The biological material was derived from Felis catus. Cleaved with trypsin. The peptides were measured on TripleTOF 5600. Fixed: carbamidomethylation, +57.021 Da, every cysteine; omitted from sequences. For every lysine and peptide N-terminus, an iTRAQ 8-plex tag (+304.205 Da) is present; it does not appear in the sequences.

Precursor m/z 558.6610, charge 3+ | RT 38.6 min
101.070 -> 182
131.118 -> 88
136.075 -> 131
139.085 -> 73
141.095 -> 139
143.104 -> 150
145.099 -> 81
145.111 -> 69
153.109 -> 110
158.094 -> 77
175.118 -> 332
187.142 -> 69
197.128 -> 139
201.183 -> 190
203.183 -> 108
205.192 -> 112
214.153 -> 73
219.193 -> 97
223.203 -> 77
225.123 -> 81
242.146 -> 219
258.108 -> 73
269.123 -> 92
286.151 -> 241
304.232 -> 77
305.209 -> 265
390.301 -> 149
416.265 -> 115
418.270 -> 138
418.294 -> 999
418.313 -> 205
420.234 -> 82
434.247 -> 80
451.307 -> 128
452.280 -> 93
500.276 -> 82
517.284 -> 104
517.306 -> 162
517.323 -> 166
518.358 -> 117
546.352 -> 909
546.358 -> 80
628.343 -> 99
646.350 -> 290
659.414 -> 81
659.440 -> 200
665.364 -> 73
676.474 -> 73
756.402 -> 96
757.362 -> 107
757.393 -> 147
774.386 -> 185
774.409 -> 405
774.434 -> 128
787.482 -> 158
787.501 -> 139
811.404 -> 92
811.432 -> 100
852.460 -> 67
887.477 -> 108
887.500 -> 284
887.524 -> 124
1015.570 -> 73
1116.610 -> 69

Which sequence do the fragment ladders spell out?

The precursor is at m/z 558.6610, its charge is 3+, and its neutral mass is 1672.961 Da.

y series read C-terminus first; origin at water plus a proton (19.018):
y1 175.118: +156.100 = R
y3 416.265: +241.147 = possibly L/I + Q (order not shown)
y4 517.306: +101.041 = T
y5 646.350: +129.044 = E
y6 774.409: +128.059 = Q
y7 887.500: +113.091 = L/I
y8 1015.570: +128.070 = Q
Last y ion to whole peptide (MH+): 658.40 = a gap that this step does not resolve

b series | from N-terminus | start H+ (1.007):
b1 418.294: +417.287 = L/I with the terminal +304.21
b2 546.358: +128.064 = Q
b3 659.440: +113.082 = L/I
b4 787.501: +128.061 = Q

So far the sequence reads LQLQLQET<gap 241.147>R, with masses in place of the unread parts. Leu and Ile weigh the same, so both are written L.

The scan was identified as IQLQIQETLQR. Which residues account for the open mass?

LQ weighs 241.143, for the gap of 241.147.
Total: 1672.978 Da calculated, 1672.961 Da from the precursor.

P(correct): 99%
Ion assignments:
immonium Q: 101.070
y(1)-NH3: 158.094
y(1): 175.118
internal-QE: 258.108
y(2)-NH3: 286.151
a(1): 390.301
y(3): 416.265
b(1): 418.294
y(4)-NH3: 500.276
y(4): 517.306
a(2): 518.358
b(2): 546.358
y(5)-H2O: 628.343
y(5): 646.350
b(3): 659.440
y(6)-H2O: 756.402
y(6)-NH3: 757.393
y(6): 774.409
b(4): 787.501
y(7): 887.500
y(8): 1015.570